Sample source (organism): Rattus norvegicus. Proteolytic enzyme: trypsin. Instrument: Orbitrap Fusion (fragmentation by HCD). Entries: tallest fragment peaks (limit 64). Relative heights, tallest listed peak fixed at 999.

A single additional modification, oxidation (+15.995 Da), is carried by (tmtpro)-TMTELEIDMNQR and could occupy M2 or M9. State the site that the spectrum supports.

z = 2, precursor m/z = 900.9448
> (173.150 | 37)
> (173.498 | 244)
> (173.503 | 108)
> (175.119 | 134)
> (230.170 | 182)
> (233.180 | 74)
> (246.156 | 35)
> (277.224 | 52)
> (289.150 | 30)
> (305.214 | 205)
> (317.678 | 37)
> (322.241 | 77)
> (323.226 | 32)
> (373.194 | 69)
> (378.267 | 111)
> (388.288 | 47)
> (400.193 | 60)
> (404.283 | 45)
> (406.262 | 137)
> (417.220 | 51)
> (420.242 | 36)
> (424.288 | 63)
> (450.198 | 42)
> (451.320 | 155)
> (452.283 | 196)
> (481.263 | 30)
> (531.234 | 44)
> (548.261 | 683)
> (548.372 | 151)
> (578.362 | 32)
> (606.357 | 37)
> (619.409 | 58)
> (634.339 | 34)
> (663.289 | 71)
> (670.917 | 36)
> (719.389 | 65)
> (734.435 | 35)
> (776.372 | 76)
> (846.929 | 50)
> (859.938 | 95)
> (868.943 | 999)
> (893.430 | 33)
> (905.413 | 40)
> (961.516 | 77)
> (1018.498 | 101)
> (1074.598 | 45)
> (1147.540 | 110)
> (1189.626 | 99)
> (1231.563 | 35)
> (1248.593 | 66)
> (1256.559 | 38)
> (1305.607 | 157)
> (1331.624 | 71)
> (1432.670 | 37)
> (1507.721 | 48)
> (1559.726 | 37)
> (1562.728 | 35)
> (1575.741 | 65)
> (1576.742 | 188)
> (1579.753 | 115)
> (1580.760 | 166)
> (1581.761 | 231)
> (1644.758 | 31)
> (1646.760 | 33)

The modification is located at M2, i.e. (tmtpro)-TM(ox)TELEIDMNQR. M2, not M9, is consistent with y4 at 548.261, y8 at 1018.498 and y9 at 1147.540.

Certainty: 0.99
Ions assigned:
  175.119 y1
  305.214 whole tag
  378.267 a1
  400.193 y3-17
  406.262 b1
  417.220 y3
  531.234 y4-17
  548.261 y4
  663.289 y5
  719.389 b4-64
  776.372 y6
  868.943 precursor-64^2
  905.413 y7
  961.516 b6-64
  1018.498 y8
  1074.598 b7-64
  1147.540 y9
  1189.626 b8-64
  1231.563 y10-17
  1248.593 y10
  1331.624 y11-64